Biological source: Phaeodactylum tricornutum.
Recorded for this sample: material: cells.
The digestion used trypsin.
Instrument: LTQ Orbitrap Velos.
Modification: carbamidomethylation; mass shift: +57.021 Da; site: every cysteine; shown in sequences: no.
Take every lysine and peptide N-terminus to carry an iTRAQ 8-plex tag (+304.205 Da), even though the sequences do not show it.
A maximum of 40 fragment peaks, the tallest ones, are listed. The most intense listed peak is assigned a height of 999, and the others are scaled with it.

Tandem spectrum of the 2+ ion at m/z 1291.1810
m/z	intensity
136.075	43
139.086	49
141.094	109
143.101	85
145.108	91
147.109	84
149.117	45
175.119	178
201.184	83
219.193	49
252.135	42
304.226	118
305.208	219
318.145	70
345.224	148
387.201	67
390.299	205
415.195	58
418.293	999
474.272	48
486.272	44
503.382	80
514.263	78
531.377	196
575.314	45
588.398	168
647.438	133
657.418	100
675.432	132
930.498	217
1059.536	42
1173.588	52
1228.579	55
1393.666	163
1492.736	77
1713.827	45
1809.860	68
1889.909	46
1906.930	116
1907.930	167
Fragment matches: y1 +R = 175.12, y3 +AV = 345.22, y4 +E = 474.27, y5 +T = 575.31, y9 = 930.50, y10 +E = 1059.54, y11 +N = 1173.59, y13 +GY = 1393.67, y14 +V = 1492.74, y17 +PGY = 1809.86, y18 +P = 1906.93, b1 +L = 418.29, b2 +I = 531.38, b3 +G = 588.40, b4 +S = 675.43, y18-NH3 = 1889.91, b4-H2O = 657.42, a1 = 390.30, a2 = 503.38, a4 = 647.44, internal PPG = 252.14, internal PGY = 318.15, internal PPGY = 415.20, internal PPGYV = 514.26, imm Y = 136.08, y18+i = 1907.93
Potential peptides:
#1 LIGSPPGYVGYNEGGQLTEAVR	near certain, 99%
Calculated mass: 2580.3491 Da; Precursor mass error: -0.6 ppm; Explained intensity: 76%; Organism: Phaeodactylum tricornutum; Precursor neutral mass: 2580.347 Da; Residues the ladder does not order: P6-Y8, G10-Y11, G14-L17, A20-V21